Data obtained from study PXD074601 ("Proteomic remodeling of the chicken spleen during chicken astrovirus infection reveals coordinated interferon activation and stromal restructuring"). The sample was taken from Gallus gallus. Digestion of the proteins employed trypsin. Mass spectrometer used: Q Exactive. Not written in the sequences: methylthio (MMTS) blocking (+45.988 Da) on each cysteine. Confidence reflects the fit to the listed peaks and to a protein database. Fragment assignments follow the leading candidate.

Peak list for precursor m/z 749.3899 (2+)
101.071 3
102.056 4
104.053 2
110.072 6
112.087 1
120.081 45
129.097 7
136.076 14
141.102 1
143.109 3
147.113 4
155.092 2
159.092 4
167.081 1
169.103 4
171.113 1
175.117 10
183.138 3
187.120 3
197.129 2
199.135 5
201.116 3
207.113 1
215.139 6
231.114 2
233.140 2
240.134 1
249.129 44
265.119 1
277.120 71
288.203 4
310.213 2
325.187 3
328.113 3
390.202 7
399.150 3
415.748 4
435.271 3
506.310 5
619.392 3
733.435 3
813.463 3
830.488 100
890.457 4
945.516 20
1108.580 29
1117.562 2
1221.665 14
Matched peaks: {"y1 +R": 175.117, "y2 +L": 288.203, "y3 +F": 435.271, "y4 +A": 506.310, "y5 +L": 619.392, "y6 +N": 733.435, "y7 +P": 830.488, "y7^2": 415.748, "y8 +D": 945.516, "y9 +Y": 1108.580, "y10 +I": 1221.665, "b2 +FE": 277.120, "b3 +I": 390.202, "y7-NH3": 813.463, "internal-PNL": 325.187, "imm(E)": 102.056, "imm(R-NH3)": 112.087, "imm(F)": 120.081, "imm(Y)": 136.076}
Best match: FEIYDPNLAFLR [very strong]
Modified residues: none; Calculated monoisotopic mass: 1496.7664 Da; Explained intensity: 73%; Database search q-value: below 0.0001; Observed mass: 1496.765 Da; Order not shown by the fragments: F1-E2